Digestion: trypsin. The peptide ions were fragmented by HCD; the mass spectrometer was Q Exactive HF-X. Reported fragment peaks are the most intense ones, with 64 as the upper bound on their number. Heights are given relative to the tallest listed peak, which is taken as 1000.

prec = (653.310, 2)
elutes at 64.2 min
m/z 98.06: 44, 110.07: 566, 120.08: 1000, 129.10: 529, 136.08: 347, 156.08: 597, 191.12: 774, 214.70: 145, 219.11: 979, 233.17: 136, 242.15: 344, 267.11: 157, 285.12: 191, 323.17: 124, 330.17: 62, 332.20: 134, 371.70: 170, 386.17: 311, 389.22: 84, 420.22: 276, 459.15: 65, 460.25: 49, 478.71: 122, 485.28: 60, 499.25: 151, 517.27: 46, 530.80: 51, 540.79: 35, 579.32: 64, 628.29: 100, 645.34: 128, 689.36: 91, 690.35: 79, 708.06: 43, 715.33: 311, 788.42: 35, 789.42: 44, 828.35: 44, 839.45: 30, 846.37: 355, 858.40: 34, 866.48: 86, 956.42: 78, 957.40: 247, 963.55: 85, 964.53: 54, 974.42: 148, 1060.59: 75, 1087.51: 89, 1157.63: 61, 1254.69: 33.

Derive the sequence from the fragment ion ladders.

The precursor is at m/z 653.310, its charge is 2+, and its neutral mass is 1304.605 Da.

y fragments, read from the C-terminus, starting with one water and one proton (19.018):
y1 156.08: +137.06 = H
y2 285.12: +129.04 = E
y3 386.17: +101.05 = T
y4 499.25: +113.08 = L/I
y5 628.29: +129.04 = E
y6 715.33: +87.04 = S
y7 846.37: +131.04 = M
y8 974.42: +128.05 = Q
y9 1087.51: +113.09 = L/I
What is left from the last y ion to MH+: 218.10 = a gap that fits A + F (order open)

b series read N-terminus first; origin at a proton (1.007):
b2 219.11: +218.10 = a gap that fits A + F (order open)
b3 332.20: +113.09 = L/I
b4 460.25: +128.05 = Q

The steps fix <gap 218.10>LQMSELTEH, where a mass stands for residues that they leave open. Read L as L or I.

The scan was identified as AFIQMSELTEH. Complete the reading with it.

Gap 218.10 -> AF (218.106)
The whole peptide comes to 1304.607 Da, against 1304.605 measured.

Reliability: secure
Marked peaks: immonium F (120.08), b_2 (219.11), a_2 (191.12), y_1 (156.08), immonium H (110.07), y_7 (846.37), IQ internal (242.15), y_3 (386.17), y_6 (715.33), y_8-NH3 (957.40), y_2 (285.12), y_2-H2O (267.11), y_4 (499.25), y_8 (974.42), b_3 (332.20), y_8-H2O++ (478.71), y_5 (628.29), y_9 (1087.51), y_8-H2O (956.42), SEL internal (330.17), b_4 (460.25), y_7-H2O (828.35)